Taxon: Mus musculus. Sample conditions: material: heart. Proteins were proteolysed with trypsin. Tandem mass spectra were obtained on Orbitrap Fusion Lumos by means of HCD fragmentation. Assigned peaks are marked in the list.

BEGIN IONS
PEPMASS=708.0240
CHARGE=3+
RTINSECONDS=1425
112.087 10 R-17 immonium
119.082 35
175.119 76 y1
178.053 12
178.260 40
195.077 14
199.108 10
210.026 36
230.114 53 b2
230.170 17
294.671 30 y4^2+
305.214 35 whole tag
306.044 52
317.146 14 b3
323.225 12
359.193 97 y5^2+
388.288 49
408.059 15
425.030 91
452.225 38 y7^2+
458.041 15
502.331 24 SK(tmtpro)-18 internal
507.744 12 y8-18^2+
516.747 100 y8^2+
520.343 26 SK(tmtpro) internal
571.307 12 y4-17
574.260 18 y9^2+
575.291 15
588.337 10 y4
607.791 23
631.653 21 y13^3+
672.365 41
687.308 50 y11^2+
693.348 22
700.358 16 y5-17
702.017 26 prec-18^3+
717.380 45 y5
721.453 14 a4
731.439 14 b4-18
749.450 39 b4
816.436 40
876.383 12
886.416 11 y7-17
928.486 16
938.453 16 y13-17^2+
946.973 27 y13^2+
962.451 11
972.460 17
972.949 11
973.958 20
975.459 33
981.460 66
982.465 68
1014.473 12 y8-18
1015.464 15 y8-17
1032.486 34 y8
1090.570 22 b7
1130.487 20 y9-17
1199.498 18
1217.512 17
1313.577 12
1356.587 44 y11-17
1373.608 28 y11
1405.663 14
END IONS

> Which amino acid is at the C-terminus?
R = arginine.

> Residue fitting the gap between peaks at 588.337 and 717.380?
The step is 129.043; glutamate (E) has residue mass 129.043 and matches it.

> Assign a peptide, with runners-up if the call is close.
TQSK(tmtpro)PEDEADEWARR (secure, 99%)